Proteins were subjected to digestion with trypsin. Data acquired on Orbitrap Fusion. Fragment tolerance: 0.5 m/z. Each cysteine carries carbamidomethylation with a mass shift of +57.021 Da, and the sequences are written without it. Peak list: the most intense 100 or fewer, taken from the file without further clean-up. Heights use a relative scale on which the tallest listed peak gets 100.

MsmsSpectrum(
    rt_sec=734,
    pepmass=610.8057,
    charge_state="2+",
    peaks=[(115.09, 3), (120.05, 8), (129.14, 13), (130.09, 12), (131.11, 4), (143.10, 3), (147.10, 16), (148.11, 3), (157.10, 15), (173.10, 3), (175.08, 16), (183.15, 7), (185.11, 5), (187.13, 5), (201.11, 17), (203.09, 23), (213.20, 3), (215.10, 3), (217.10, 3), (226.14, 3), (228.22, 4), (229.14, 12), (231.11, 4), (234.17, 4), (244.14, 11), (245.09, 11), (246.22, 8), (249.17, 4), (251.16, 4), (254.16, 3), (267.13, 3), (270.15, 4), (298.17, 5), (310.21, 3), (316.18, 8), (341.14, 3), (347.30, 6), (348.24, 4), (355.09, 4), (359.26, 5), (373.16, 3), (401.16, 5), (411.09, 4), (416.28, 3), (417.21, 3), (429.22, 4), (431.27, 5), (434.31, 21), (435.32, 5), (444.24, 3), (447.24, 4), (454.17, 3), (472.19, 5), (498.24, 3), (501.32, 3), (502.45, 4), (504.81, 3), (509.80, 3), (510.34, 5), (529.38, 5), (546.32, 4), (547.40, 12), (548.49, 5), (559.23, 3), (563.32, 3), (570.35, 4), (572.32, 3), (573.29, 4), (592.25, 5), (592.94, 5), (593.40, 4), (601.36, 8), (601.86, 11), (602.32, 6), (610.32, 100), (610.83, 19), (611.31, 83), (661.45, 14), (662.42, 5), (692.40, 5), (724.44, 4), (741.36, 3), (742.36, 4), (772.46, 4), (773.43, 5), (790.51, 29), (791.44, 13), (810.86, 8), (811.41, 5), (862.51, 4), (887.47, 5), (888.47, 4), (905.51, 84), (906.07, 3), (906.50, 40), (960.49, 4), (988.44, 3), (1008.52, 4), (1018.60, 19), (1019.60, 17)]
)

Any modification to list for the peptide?
No.

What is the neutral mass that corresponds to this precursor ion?
Neutral mass = 2 × (m/z − 1.00728) = 1219.597 Da.

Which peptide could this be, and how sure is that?
SDIDENISTVK
Est. probability: 0.99
Other possibilities: n/a

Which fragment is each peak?
905.51 → y8
790.51 → y7
203.09 → b2
434.31 → y4
1018.60 → y9
147.10 → y1
175.08 → a2
661.45 → y6
129.14 → y1-H2O
791.44 → y7 iso1
229.14 → y2-NH3
547.40 → y5
601.86 → precursor-H2O^2
316.18 → b3
246.22 → y2
347.30 → y3
435.32 → y4 iso1
548.49 → y5 iso1
662.42 → y6 iso1
298.17 → b3-H2O
185.11 → b2-H2O
887.47 → y8-H2O
431.27 → b4
529.38 → y5-H2O
773.43 → y7-NH3
772.46 → y7-H2O
228.22 → y2-H2O
416.28 → y4-H2O